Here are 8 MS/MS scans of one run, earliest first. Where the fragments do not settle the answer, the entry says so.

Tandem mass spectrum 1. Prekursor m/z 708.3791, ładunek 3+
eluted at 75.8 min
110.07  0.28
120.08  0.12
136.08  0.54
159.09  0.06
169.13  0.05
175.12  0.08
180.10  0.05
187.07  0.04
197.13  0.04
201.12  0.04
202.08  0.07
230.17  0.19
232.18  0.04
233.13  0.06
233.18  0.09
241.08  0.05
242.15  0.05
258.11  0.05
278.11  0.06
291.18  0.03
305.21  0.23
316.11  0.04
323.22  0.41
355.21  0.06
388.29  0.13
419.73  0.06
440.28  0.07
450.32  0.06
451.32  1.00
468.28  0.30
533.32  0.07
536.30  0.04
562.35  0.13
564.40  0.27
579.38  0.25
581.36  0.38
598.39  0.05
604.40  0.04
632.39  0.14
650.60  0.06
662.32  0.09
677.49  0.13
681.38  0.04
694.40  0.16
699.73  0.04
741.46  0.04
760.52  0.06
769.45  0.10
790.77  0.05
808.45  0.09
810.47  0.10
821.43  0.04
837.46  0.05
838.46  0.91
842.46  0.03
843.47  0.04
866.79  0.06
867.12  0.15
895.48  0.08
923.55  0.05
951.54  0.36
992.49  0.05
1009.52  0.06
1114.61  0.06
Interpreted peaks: 451.32 -> y1, 579.38 -> y2, 694.40 -> y3, 808.45 -> y4, 895.48 -> y5, 1009.52 -> y6, 468.28 -> b1, 581.36 -> b2, 838.46 -> b4, 951.54 -> b5, 1114.61 -> b6, 562.35 -> y2-NH3, 992.49 -> y6-NH3, 821.43 -> b4-NH3, 440.28 -> a1, 810.47 -> a4, 923.55 -> a5, 202.08 -> NS internal, 242.15 -> LQ internal, 258.11 -> QE internal, 278.11 -> YN internal, 136.08 -> immonium Y, 305.21 -> tag ion
Putative peptide: (tmtpro)-YLQEIYNSNN(deam)QK(tmtpro) [0.98]

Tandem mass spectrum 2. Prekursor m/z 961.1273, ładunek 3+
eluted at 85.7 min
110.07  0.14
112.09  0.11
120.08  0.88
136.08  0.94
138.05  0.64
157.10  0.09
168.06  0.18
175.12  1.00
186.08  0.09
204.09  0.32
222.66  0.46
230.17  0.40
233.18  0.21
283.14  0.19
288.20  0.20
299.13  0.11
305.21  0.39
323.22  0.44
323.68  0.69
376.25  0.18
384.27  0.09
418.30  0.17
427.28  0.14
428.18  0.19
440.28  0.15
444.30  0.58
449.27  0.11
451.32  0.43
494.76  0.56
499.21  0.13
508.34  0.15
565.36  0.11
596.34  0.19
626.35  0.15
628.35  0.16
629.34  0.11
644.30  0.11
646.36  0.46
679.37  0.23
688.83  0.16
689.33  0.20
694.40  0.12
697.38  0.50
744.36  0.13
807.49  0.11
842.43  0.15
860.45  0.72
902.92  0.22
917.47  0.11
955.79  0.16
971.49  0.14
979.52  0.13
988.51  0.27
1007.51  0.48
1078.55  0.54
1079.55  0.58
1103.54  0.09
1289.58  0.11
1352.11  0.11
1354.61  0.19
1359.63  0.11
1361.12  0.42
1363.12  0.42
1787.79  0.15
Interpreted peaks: 175.12 -> y1, 444.30 -> y3, 222.66 -> y3(2+), 646.36 -> y5, 323.68 -> y5(2+), 988.51 -> y8, 494.76 -> y8(2+), 1103.54 -> y9, 688.83 -> y11(2+), 449.27 -> b2, 596.34 -> b3, 697.38 -> b4, 860.45 -> b5, 1007.51 -> b6, 1078.55 -> b7, 427.28 -> y3-NH3, 628.35 -> y5-H2O, 629.34 -> y5-NH3, 744.36 -> y6-NH3, 971.49 -> y8-NH3, 644.30 -> y10-H2O(2+), 679.37 -> b4-H2O, 842.43 -> b5-H2O, 979.52 -> a6, 299.13 -> PSN internal, 428.18 -> PSNE internal, 499.21 -> PSNEA internal, 112.09 -> immonium R-NH3, 120.08 -> immonium F, 136.08 -> immonium Y, 305.21 -> tag ion, 689.33 -> y11(2+) isotope, 1079.55 -> b7 isotope
Putative peptide: (tmtpro)-GSFTYFAPSNEAW(ox)DNLDSDIRR [0.65]; or (tmtpro)-GSFTYFAP(ox)SNEAWDNLDSDIRR [0.05]
Localization is not certain.

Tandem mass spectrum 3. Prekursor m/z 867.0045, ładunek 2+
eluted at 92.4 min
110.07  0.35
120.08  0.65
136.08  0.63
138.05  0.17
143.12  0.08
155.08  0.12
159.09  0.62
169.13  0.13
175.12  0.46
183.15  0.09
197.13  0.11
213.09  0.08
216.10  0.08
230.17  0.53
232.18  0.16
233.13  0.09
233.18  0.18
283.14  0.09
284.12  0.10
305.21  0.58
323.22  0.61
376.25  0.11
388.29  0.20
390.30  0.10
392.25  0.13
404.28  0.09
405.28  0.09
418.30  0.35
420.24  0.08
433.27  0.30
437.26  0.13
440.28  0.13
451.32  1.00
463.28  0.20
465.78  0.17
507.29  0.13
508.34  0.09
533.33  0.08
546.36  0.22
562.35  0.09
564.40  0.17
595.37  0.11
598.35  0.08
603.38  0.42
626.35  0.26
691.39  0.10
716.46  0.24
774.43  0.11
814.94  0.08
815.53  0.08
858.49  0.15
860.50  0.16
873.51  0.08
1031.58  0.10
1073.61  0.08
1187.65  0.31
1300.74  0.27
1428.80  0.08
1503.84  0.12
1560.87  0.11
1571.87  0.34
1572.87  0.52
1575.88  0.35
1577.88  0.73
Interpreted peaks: 175.12 -> y1, 860.50 -> y8, 1073.61 -> y10, 1187.65 -> y11, 1300.74 -> y12, 433.27 -> b1, 546.36 -> b2, 774.43 -> b4, 873.51 -> b5, 1031.58 -> b7, 405.28 -> a1, 858.49 -> precursor-NH3(2+), 305.21 -> tag ion
Putative peptide: (tmtpro)-QINNVSAMLVLAR [0.99]

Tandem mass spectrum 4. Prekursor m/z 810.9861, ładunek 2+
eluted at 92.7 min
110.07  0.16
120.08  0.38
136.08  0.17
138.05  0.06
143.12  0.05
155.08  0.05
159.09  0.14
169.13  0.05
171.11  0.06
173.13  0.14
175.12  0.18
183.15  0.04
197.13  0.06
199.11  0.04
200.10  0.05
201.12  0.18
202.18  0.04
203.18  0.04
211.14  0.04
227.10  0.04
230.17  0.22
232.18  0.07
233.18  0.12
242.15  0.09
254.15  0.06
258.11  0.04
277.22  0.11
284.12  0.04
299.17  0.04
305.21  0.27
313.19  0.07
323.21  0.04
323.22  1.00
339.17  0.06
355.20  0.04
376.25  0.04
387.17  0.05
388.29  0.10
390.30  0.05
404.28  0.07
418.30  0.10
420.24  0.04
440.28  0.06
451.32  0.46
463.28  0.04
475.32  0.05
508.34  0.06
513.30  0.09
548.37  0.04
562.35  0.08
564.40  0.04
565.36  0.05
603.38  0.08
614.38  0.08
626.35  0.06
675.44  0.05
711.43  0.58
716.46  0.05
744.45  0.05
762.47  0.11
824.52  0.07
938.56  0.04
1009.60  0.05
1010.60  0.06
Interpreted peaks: 451.32 -> y1, 614.38 -> y2, 711.43 -> y3, 824.52 -> y4, 938.56 -> y5, 1009.60 -> y6, 201.12 -> b2, 513.30 -> b5, 173.13 -> a2, 242.15 -> AVA internal, 299.17 -> QAV internal, 313.19 -> LQA internal, 136.08 -> immonium Y, 305.21 -> tag ion, 1010.60 -> y6 isotope
Putative peptide: SLLQAVANLPYK(tmtpro) [0.99]

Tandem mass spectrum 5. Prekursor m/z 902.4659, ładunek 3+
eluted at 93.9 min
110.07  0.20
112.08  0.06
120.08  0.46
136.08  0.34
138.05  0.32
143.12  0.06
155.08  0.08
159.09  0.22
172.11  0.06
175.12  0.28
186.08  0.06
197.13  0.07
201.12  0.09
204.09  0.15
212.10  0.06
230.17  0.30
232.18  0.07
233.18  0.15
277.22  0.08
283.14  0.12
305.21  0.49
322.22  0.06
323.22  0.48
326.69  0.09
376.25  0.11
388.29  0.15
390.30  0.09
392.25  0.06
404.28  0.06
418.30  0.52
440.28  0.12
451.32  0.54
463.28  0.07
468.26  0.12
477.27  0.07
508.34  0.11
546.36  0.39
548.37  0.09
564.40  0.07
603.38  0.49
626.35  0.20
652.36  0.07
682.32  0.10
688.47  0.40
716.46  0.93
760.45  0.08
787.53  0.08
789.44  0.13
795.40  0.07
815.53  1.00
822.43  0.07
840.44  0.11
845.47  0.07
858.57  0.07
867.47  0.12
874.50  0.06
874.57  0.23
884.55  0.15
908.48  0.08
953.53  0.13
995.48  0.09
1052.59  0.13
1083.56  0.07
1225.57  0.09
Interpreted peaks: 175.12 -> y1, 682.32 -> y6, 795.40 -> y7, 995.48 -> y9, 1225.57 -> y11, 652.36 -> b3, 840.44 -> b5, 953.53 -> b6, 1052.59 -> b7, 822.43 -> b5-H2O, 305.21 -> tag ion
Putative peptide: (tmtpro)-M(ox)TVSTLVLGEGATEAEISMTSTR isolated at M+1 [0.90]

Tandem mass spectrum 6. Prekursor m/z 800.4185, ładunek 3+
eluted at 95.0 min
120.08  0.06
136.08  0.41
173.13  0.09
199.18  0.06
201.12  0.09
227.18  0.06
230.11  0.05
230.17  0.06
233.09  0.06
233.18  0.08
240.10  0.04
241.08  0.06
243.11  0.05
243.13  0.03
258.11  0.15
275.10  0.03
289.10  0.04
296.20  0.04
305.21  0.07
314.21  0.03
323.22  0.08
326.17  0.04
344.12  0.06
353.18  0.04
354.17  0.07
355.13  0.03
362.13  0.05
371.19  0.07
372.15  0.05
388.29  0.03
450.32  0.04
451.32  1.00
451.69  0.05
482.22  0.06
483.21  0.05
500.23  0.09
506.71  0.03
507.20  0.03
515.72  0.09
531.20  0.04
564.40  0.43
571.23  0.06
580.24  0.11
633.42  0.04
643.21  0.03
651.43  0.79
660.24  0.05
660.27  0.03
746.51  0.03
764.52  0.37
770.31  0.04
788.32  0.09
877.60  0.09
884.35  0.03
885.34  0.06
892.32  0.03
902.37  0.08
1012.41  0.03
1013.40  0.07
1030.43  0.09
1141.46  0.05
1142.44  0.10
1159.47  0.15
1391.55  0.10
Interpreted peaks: 451.32 -> y1, 564.40 -> y2, 651.43 -> y3, 764.52 -> y4, 877.60 -> y5, 258.11 -> b2, 371.19 -> b3, 500.23 -> b4, 660.27 -> b5, 788.32 -> b6, 902.37 -> b7, 1030.43 -> b8, 1159.47 -> b9, 633.42 -> y3-H2O, 746.51 -> y4-H2O, 240.10 -> b2-H2O, 241.08 -> b2-NH3, 353.18 -> b3-H2O, 354.17 -> b3-NH3, 482.22 -> b4-H2O, 483.21 -> b4-NH3, 770.31 -> b6-H2O, 884.35 -> b7-H2O, 885.34 -> b7-NH3, 1012.41 -> b8-H2O, 1013.40 -> b8-NH3, 1141.46 -> b9-H2O, 1142.44 -> b9-NH3, 1391.55 -> b11-H2O, 230.11 -> a2, 173.13 -> SL-CO internal, 199.18 -> LL-CO internal, 201.12 -> SL internal, 227.18 -> LL internal, 243.11 -> QN internal, 243.13 -> EI internal, 289.10 -> C(cam)Q internal, 296.20 -> SLL-H2O internal, 314.21 -> SLL internal, 372.15 -> NQE internal, 531.20 -> C(cam)QNQ internal, 136.08 -> immonium Y, 305.21 -> tag ion
Putative peptide: QEIEC(cam)QNQEYSLLLSIK(tmtpro) [0.99]

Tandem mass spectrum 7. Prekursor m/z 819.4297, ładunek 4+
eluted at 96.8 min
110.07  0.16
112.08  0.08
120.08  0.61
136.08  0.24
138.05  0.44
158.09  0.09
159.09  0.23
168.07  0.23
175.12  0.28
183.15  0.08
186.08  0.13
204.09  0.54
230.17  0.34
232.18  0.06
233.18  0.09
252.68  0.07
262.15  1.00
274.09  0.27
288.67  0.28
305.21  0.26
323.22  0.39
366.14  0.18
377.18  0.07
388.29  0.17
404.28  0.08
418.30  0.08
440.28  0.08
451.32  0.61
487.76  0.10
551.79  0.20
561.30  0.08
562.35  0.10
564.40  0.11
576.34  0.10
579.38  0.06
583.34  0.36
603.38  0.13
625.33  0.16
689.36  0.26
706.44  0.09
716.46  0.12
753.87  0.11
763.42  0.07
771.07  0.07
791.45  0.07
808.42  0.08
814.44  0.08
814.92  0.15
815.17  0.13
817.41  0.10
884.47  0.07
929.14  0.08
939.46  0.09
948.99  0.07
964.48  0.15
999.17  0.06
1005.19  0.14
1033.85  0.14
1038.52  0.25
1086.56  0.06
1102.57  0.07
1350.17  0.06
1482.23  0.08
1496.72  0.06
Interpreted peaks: 175.12 -> y1, 262.15 -> y2, 377.18 -> y3, 561.30 -> y5, 689.36 -> y6, 817.41 -> y7, 964.48 -> y8, 763.42 -> y10(2+), 884.47 -> y12(2+), 948.99 -> y13(2+), 1086.56 -> y15(2+), 576.34 -> b2, 288.67 -> b2(2+), 487.76 -> b6(2+), 1102.57 -> b7, 551.79 -> b7(2+), 625.33 -> b8(2+), 753.87 -> b10(2+), 939.46 -> b13(2+), 1033.85 -> b21(3+), 158.09 -> y1-NH3, 814.92 -> precursor-NH3(4+), 120.08 -> immonium F, 305.21 -> tag ion, 815.17 -> precursor-NH3(4+) isotope
Putative peptide: (tmtpro)-RDPTAEQFQEELEK(tmtpro)FQQAIDSR isolated at M+1 [0.99]

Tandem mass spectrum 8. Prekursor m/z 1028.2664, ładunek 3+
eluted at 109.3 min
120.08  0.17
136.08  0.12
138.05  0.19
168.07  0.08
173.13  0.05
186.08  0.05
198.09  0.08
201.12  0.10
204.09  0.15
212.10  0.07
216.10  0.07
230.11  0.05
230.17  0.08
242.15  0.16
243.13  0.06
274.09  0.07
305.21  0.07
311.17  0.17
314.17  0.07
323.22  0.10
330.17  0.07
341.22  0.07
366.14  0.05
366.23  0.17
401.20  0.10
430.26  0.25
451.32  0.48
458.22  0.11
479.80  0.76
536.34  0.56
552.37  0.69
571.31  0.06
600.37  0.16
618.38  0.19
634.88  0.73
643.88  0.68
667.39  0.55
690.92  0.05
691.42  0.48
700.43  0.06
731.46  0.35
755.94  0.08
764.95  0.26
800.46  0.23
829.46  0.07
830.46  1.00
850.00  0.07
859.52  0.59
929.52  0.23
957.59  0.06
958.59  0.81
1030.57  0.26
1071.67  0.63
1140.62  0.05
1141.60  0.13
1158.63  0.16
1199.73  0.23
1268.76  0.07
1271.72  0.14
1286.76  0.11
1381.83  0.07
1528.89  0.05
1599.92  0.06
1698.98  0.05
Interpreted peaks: 451.32 -> y1, 552.37 -> y2, 667.39 -> y3, 830.46 -> y4, 929.52 -> y5, 1030.57 -> y6, 1158.63 -> y7, 1271.72 -> y8, 618.38 -> b3, 731.46 -> b4, 859.52 -> b5, 958.59 -> b6, 1071.67 -> b7, 1199.73 -> b8, 1286.76 -> b9, 1528.89 -> b11, 1599.92 -> b12, 1698.98 -> b13, 1140.62 -> y7-H2O, 1141.60 -> y7-NH3, 571.31 -> y7-NH3(2+), 600.37 -> b3-H2O, 1268.76 -> b9-H2O, 1381.83 -> b10-H2O, 173.13 -> SL-CO internal, 198.09 -> QS-H2O internal, 201.12 -> SL internal, 212.10 -> QT-H2O internal, 216.10 -> QS internal, 230.11 -> QT internal, 242.15 -> LQ internal, 243.13 -> EL internal, 314.17 -> LEA internal, 330.17 -> SLE internal, 341.22 -> LQV internal, 401.20 -> SLEA internal, 458.22 -> QSLE internal, 136.08 -> immonium Y, 305.21 -> tag ion
Putative peptide: (tmtpro)-AELLQVLQSLEAVLIQTVYN(deam)TK(tmtpro) [0.99]

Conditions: Source organism: Homo sapiens. Proteins were proteolysed with trypsin. Fragmentation: HCD; instrument: Orbitrap Exploris 480.